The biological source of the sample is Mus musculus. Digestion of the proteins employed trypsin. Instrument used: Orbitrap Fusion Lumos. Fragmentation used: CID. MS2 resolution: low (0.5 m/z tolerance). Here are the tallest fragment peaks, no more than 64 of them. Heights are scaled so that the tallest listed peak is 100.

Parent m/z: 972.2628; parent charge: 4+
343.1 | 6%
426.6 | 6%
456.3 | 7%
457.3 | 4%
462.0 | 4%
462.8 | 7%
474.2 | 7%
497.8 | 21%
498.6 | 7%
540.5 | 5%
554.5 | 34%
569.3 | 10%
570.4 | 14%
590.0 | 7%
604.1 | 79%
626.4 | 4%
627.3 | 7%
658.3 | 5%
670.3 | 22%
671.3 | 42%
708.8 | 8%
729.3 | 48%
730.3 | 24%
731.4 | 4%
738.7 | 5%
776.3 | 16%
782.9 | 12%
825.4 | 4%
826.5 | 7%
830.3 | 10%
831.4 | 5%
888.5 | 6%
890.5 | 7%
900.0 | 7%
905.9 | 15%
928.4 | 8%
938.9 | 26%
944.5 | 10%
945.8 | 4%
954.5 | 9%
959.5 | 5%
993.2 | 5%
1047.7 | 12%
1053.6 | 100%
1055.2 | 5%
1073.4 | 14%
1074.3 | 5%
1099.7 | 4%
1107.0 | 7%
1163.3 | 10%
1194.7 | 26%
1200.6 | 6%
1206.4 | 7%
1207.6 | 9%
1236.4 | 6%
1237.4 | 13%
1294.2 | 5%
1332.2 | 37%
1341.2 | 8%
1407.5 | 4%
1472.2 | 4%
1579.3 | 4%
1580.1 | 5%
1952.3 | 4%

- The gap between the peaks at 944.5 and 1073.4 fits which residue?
  Here the gap is 128.9, a match for glutamate (E) with its residue mass of 129.0.

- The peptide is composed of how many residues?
  Number of residues: 33.

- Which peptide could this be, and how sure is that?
  [TMT6plex]-LALMHGAALVPIFSFGENNLFNQVENTPGTWLR, 0.99

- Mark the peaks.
  m/z 474.2: y3
m/z 729.3: y6
m/z 830.3: y7
m/z 944.5: y8
m/z 1073.4: y9
m/z 343.1: b1
m/z 658.3: b4
m/z 426.6: b6^2
m/z 497.8: b8^2
m/z 554.5: b9^2
m/z 604.1: b10^2
m/z 708.8: b12^2
m/z 782.9: b13^2
m/z 1163.3: b20^2
m/z 1407.5: b24^2
m/z 1579.3: b27^2
m/z 730.3: y6 iso1
m/z 831.4: y7 iso1
m/z 1074.3: y9 iso1